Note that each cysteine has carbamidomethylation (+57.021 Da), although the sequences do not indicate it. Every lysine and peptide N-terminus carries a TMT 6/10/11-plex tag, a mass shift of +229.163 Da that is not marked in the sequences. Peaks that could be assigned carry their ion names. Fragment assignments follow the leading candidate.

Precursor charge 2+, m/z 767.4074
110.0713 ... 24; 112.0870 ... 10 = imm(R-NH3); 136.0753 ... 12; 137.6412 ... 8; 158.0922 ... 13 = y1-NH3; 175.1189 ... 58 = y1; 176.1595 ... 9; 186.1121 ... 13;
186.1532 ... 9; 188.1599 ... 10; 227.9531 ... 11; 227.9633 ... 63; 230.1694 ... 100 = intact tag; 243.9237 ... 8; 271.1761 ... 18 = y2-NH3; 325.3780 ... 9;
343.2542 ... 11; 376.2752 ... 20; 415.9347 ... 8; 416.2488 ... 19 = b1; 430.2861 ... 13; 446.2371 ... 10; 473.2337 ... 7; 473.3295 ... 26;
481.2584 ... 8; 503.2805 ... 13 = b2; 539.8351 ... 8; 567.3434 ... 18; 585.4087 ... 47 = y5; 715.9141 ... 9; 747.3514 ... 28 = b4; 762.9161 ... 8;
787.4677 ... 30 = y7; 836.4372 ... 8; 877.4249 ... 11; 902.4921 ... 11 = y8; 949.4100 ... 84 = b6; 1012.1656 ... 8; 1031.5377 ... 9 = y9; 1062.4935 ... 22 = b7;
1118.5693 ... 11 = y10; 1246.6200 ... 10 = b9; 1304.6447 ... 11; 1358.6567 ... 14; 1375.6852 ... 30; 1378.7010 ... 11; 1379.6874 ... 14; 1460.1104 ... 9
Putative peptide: WSEDSDILAIR (0.99)
PTMs: only the fixed ones; Molecular formula: C65[13C]4H109N16[15N]O22; Calculated monoisotopic mass: 1532.8038 Da; Precursor mass error: -2.3 ppm; Share of listed intensity explained: 52%; Backbone bonds with an ion: 8 of 10; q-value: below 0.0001; Measured neutral mass: 1532.800 Da

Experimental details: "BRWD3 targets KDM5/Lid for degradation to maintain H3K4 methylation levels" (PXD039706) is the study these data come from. The material is from Drosophila melanogaster. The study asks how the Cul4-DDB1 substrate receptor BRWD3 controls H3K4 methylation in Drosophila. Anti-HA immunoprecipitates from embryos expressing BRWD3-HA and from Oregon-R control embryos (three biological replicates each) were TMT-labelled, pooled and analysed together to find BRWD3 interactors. Sample details: material: embryos; time: 18-24 h after egg laying; extract: anti-HA immunoprecipitation; mixed conditions: BRWD3-HA IP and Oregon-R control IP, 3 replicates each. Protein cleavage by trypsin. The fragmentation method was HCD, and the measurements were made on Orbitrap Fusion.